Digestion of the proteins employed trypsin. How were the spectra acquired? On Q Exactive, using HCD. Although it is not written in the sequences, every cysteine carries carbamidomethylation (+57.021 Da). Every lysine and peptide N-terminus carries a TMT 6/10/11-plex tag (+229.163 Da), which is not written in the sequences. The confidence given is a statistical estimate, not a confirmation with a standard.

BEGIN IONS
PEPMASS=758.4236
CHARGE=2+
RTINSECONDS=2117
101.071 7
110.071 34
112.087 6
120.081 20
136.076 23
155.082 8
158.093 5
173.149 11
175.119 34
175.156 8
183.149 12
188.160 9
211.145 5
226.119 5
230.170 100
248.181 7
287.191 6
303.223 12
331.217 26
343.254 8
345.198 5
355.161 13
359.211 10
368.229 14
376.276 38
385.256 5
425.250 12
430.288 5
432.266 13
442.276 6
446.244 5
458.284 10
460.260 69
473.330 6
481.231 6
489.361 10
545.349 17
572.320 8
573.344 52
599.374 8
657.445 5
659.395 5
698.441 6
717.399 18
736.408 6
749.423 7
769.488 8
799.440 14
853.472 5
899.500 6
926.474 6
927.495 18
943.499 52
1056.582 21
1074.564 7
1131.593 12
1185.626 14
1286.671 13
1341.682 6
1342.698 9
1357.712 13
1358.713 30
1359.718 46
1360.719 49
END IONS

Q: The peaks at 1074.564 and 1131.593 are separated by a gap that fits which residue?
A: Gap 57.029: glycine (G), residue mass 57.021.

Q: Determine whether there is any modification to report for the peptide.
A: Negative.

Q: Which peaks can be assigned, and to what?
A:
mz,ion
101.071,imm Q
112.087,imm R-NH3
120.081,imm F
155.082,int. GP
158.093,y1-NH3
175.119,y1
183.149,int. IP-CO
211.145,int. IP
230.170,whole tag
303.223,a1
331.217,b1
355.161,int. PEQ
368.229,y3-NH3
385.256,y3
425.250,y4-NH3
432.266,a2
442.276,y4
460.260,b2
545.349,a3
572.320,y5-NH3
573.344,b3
717.399,y6
749.423,precursor-H2O++
799.440,b5
899.500,a6
926.474,y8-NH3
927.495,b6
943.499,y8
1056.582,y9
1074.564,b7
1131.593,b8
1185.626,y10

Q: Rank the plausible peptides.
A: TEIPEQFGPIR, probability 0.99

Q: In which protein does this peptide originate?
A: Echinoderm microtubule-associated protein-like 1 (EML1, O00423), residues 497 to 507.